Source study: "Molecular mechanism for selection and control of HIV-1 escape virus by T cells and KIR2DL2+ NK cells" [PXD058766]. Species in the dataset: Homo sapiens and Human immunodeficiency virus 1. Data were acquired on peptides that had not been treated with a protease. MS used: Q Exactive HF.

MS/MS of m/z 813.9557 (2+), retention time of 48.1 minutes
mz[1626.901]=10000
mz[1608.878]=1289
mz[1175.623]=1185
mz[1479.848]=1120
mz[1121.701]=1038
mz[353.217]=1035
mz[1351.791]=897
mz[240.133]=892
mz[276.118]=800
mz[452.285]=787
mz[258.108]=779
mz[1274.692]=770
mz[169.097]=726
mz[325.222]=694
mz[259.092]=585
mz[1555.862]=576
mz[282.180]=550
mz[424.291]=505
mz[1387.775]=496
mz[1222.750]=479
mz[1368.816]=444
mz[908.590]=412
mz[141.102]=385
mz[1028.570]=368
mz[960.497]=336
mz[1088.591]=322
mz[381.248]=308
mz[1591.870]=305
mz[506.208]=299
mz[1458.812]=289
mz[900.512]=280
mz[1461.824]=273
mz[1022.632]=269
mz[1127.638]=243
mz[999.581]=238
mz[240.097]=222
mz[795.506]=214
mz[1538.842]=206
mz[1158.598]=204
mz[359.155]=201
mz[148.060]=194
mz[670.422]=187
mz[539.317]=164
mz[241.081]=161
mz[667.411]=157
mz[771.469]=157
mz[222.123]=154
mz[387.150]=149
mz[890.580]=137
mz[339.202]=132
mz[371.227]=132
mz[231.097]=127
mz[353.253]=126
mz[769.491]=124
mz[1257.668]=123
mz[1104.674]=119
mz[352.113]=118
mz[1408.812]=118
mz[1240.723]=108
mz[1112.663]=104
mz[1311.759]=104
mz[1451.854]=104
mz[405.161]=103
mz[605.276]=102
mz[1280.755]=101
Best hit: APALVSKKLNVTEQE - 99%
Modified residues: none; Error: -1.2 ppm; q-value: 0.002; Protein match: Alpha-enolase (ENO1, P06733); Location: 74-88; Organism: Homo sapiens; Measured neutral mass: 1625.897 Da
Fragment annotation:
y1+: 148.060
y2+: 276.118
y3+: 405.161
y4+: 506.208
y5+: 605.276
y8+: 960.497
y9+: 1088.591
y10+: 1175.623
y11+: 1274.692
y12+: 1387.775
y13+: 1458.812
y14+: 1555.862
b2+: 169.097
b3+: 240.133
b4+: 353.217
b5+: 452.285
b6+: 539.317
b7+: 667.411
b8+: 795.506
b9+: 908.590
b10+: 1022.632
b11+: 1121.701
b12+: 1222.750
b13+: 1351.791
b14+: 1479.848
y2-H2O+: 258.108
y2-NH3+: 259.092
y3-H2O+: 387.150
y10-NH3+: 1158.598
y11-NH3+: 1257.668
y14-NH3+: 1538.842
b3-H2O+: 222.123
b9-H2O+: 890.580
b11-NH3+: 1104.674
a2+: 141.102
a4+: 325.222
a5+: 424.291
a14+: 1451.854
parent+: 1626.901
TE internal: 231.097
PAL internal: 282.180
TEQ internal: 359.155
ALVS internal: 371.227
PALV internal: 381.248